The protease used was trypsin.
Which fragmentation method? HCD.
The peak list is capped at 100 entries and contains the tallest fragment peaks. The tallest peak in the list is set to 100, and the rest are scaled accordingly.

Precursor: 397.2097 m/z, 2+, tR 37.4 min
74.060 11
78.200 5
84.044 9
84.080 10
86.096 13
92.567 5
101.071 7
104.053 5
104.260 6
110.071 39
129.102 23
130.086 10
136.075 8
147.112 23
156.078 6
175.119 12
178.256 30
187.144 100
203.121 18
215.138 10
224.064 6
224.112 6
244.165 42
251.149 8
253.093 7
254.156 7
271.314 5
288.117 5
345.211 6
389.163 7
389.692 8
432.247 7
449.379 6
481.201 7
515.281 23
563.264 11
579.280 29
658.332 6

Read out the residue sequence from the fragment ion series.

The precursor at m/z 397.2097, charge 2+, has a neutral mass of 792.405 Da.

The y series is read from the C-terminus and starts from water plus a proton (19.018):
y1 147.112: +128.094 = K
y2 244.165: +97.053 = P
y3 345.211: +101.046 = T
y4 432.247: +87.036 = S
y5 579.280: +147.033 = M(+15.99)
Whole peptide (MH+) minus the last y ion: 214.13 = possibly L/I + T

Putting the steps together: [214.13 Da]M(+15.99)STPK. This is not a full sequence.

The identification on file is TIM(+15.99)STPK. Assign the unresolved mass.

TI accounts for the 214.13 gap (calc. 214.132).
The whole peptide comes to 792.405 Da, against 792.405 measured.

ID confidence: high
Identified fragments: 147.112: y1; 244.165: y2; 345.211: y3; 432.247: y4; 579.280: y5; 215.138: b2; 129.102: y1-H2O; 130.086: y1-NH3; 515.281: y5-CH4SO; 74.060: a1; 187.144: a2; 84.080: Imm-K-NH3; 86.096: Imm-L/I; 104.053: Imm-M